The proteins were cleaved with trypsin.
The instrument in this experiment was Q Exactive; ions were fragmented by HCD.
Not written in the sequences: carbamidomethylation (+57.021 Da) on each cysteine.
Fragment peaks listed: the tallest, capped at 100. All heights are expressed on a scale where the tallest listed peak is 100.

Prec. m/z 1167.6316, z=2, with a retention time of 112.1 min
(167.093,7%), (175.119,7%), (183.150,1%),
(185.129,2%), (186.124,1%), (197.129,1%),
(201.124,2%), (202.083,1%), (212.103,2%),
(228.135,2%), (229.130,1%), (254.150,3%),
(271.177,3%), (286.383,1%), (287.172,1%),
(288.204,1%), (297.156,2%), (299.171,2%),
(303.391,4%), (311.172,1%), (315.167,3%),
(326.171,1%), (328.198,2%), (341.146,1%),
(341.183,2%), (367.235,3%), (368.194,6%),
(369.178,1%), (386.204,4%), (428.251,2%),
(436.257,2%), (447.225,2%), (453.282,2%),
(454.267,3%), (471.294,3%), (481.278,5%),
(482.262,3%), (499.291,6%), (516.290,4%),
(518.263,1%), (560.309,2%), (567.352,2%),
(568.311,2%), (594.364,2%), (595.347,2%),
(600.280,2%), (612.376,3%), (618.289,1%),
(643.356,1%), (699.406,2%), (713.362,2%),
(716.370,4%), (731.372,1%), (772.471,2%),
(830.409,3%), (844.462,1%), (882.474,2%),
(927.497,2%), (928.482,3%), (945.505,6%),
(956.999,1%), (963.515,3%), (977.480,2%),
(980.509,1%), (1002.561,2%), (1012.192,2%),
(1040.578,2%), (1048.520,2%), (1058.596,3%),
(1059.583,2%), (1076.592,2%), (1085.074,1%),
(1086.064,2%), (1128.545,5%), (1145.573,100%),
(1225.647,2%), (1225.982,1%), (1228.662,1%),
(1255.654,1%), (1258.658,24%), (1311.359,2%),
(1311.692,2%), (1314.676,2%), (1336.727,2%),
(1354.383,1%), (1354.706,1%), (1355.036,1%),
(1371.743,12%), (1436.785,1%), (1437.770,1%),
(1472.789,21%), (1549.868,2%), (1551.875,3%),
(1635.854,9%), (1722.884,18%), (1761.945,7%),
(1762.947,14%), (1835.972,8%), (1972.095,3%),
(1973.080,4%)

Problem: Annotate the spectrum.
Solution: y1 at 175.119 | y4 at 516.290 | y6 at 716.370 | y7 at 830.409 | y8 at 977.480 | y9 at 1048.520 | y10 at 1145.573 | y11 at 1258.658 | y12 at 1371.743 | y13 at 1472.789 | y14 at 1635.854 | y15 at 1722.884 | y16 at 1835.972 | b2 at 185.129 | b3 at 299.171 | b4 at 386.204 | b5 at 499.291 | b6 at 612.376 | b7 at 699.406 | b9 at 963.515 | b10 at 1076.592 | y10-NH3 at 1128.545 | y12-NH3 at 1354.706 | b4-H2O at 368.194 | b4-NH3 at 369.178 | b5-H2O at 481.278 | b5-NH3 at 482.262 | b6-H2O at 594.364 | b6-NH3 at 595.347 | b8-H2O at 844.462 | b9-H2O at 945.505 | b10-H2O at 1058.596 | b10-NH3 at 1059.583 | a3 at 271.177 | a5 at 471.294 | internal SL at 201.124 | internal NS at 202.083 | internal LN at 228.135 | internal LNS-H2O at 297.156 | internal LNS at 315.167 | internal LNSL at 428.251

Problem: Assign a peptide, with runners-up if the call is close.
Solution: ALNSLLSYTLIPAFNAENVQR (confident)

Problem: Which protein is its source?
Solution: Protease TldD (MMJJ_13130, A0A2L1CBE8), residues 223 to 243 (other genes whose proteins hold it: 12).

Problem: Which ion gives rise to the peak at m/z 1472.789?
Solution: m/z 1472.789 corresponds to y13, i.e. the last 13 residues (TLIPAFNAENVQR), charge 1+.

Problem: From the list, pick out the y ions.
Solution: y1, y4, y6, y7, y8, y9, y10, y11, y12, y13, y14, y15 and y16.

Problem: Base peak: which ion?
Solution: Ion y10 is the peak at m/z 1145.573: the last 10 residues (PAFNAENVQR), charge 1+.